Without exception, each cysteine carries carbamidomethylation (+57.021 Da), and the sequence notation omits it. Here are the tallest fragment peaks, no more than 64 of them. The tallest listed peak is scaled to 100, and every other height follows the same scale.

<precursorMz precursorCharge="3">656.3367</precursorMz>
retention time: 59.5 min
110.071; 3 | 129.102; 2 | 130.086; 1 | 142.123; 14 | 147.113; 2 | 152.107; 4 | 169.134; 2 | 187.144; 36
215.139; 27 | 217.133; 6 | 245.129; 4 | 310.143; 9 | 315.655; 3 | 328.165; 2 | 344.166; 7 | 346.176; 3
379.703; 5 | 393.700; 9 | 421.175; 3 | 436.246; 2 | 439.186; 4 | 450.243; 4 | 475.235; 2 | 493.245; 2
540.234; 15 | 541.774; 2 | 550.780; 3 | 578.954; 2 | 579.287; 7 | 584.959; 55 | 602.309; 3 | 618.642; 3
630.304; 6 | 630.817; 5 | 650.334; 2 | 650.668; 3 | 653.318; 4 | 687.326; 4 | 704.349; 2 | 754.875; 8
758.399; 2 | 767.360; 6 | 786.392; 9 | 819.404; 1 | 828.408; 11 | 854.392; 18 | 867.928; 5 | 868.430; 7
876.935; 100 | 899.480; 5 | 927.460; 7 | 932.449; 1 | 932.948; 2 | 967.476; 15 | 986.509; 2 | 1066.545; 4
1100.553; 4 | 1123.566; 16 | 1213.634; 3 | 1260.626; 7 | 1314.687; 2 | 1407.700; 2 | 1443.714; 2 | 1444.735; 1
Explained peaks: 147.11 (y1 +K) | 310.14 (y2 +M[Dioxidation]) | 439.19 (y3 +E) | 540.23 (y4 +T) | 653.32 (y5 +I) | 767.36 (y6 +N) | 854.39 (y7 +S) | 967.48 (y8 +I) | 1066.55 (y9 +V) | 1123.57 (y10 +G) | 1260.63 (y11 +H) | 630.82 (y11^2) | 1407.70 (y12 +F) | 704.35 (y12^2) | 754.88 (y13^2 +T) | 828.41 (y14^2 +F) | 876.94 (y15^2 +P) | 584.96 (y15^3) | 927.46 (y16^2 +T) | 618.64 (y16^3) | 215.14 (b2 +IT) | 1314.69 (b12) | 129.10 (y1-H2O) | 130.09 (y1-NH3) | 421.18 (y3-H2O) | 475.24 (y8-H2O^2) | 819.40 (y14-H2O^2) | 867.93 (y15-H2O^2) | 868.43 (y15-NH3^2) | 187.14 (a2) | 650.33 (precursor-H2O^3) | 217.13 (int. PF-CO) | 245.13 (int. PF) | 328.17 (int. TPF-H2O) | 346.18 (int. TPF) | 493.25 (int. PFTF) | 630.30 (int. PFTFH) | 687.33 (int. PFTFHG) | 110.07 (imm H) | 650.67 (precursor-H2O^3 M+1)
Suggested sequence: ITPFTFHGVISNITEM[Dioxidation]K, strong
Modifications: dioxidation on M16
Calculated mass: 1965.9870 Da
Precursor mass error: +0.6 ppm
Bonds covered: 16 of 16
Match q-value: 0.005
Source protein: Zinc finger protein sdc-3 (sdc-3, P34706)
Species: Caenorhabditis elegans
Precursor neutral mass: 1965.988 Da
Order taken from the database: none

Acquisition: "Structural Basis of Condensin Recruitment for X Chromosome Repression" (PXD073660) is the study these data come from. Taxon: Caenorhabditis elegans. Recorded for this sample: treatment: BS3 cross-linking; dose: 0.5 mM BS3; extract: in-gel trypsin digest of cross-linked bands. For digestion, trypsin was used. Measured on Orbitrap Ascend.